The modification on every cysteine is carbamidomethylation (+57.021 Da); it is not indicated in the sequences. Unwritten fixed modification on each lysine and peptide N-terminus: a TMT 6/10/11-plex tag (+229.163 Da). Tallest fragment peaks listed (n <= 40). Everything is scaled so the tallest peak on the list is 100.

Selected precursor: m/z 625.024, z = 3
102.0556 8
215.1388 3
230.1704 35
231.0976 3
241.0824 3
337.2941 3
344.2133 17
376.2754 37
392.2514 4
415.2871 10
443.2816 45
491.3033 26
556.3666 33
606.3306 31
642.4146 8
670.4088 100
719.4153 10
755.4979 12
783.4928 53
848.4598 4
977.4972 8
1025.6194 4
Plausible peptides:
1. NVLNLIEELDDK (confidence 99%)
Calculated monoisotopic mass: 1872.0610 Da | Bond coverage: 11 of 11 | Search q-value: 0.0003 | Organism: Danio rerio | Precursor neutral mass: 1872.050 Da | Cleavage: one end was not made by the enzyme
Assigned peaks: 376.28 y1+ +K; 491.30 y2+ +D; 606.33 y3+ +D; 719.42 y4+ +L; 848.46 y5+ +E; 977.50 y6+ +E; 344.21 b1+ +N; 443.28 b2+ +V; 556.37 b3+ +L; 670.41 b4+ +N; 783.49 b5+ +L; 1025.62 b7+ +IE; 415.29 a2+; 642.41 a4+; 755.50 a5+; 102.06 immonium E; 230.17 whole tag

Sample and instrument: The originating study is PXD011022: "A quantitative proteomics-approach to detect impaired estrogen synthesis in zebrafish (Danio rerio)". Sampled organism(s): Danio rerio. Experimental condition: material: testis; time: 21 days exposure. Digestion protease: trypsin. Instrument = Q Exactive.